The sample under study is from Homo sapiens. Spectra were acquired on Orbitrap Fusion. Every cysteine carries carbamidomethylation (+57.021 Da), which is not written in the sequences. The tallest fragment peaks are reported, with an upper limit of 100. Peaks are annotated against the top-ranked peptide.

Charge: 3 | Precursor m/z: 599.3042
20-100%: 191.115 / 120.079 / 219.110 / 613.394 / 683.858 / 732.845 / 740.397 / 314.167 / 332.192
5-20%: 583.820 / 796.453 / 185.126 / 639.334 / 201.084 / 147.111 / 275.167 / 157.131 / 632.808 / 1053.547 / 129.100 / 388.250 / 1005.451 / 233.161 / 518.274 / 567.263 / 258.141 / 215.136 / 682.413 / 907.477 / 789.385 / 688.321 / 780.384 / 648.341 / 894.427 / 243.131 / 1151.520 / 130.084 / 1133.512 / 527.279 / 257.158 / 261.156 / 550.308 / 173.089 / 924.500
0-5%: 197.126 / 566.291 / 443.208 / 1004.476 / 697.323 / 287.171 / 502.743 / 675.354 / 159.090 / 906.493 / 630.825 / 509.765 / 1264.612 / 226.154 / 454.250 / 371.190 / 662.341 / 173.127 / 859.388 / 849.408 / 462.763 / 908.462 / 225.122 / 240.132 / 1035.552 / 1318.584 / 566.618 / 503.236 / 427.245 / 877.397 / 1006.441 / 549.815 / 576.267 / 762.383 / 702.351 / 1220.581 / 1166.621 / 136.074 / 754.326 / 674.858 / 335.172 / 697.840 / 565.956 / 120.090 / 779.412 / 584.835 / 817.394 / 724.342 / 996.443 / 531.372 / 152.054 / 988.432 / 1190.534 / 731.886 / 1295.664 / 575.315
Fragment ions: 120.08 -> immonium F, 129.10 -> y1-H2O+, 130.08 -> y1-NH3+, 147.11 -> y1+, 157.13 -> internal LA-CO, 173.09 -> internal AE-CO, 185.13 -> internal LA, 191.12 -> a2+, 201.08 -> internal AE, 215.14 -> internal EL-CO, 219.11 -> b2+, 225.12 -> internal EL-H2O, 226.15 -> internal PK, 233.16 -> internal FL-CO, 243.13 -> internal EL, 257.16 -> y2-H2O+, 258.14 -> y2-NH3+, 261.16 -> internal FL, 275.17 -> y2+, 314.17 -> internal LAE, 332.19 -> b3+, 371.19 -> internal LEQ, 388.25 -> y3+, 427.25 -> internal LAEL, 443.21 -> internal AELE, 462.76 -> y8-H3PO4++, 502.74 -> y8-H2O++, 503.24 -> y8-NH3++, 527.28 -> y9-H3PO4++, 567.26 -> y9-H2O++, 576.27 -> y9++, 583.82 -> y10-H3PO4++, 613.39 -> y5+, 632.81 -> y10++, 648.34 -> y11-H3PO4++, 682.41 -> y6-H3PO4+, 683.86 -> y12-H3PO4++, 688.32 -> y11-H2O++, 697.32 -> y11++, 724.34 -> y12-NH3++, 732.85 -> y12++, 740.40 -> y13-H3PO4++, 762.38 -> y6-H2O+, 780.38 -> y6+, 789.39 -> y13++, 796.45 -> y7-H3PO4+, 877.40 -> y7-NH3+, 894.43 -> y7+, 924.50 -> y8-H3PO4+, 1004.48 -> y8-H2O+, 1005.45 -> y8-NH3+, 1006.44 -> y8-NH3+ iso1, 1053.55 -> y9-H3PO4+, 1133.51 -> y9-H2O+, 1151.52 -> y9+, 1166.62 -> y10-H3PO4+, 1264.61 -> y10+, 1295.66 -> y11-H3PO4+
Potential peptides:
* AFLAELEQNS(+79.97)PKIQK | 99%
PTMs: phosphorylation on S10 | Chemical formula: C77H127N20O27P | Theoretical neutral mass: 1794.8917 Da | Share of listed intensity explained: 82% | Cleavages seen: 11 of 14 | Protein match: Microtubule-actin cross-linking factor 1, isoforms 1/2/3/4/5 (MACF1, Q9UPN3) | Location: 4512-4526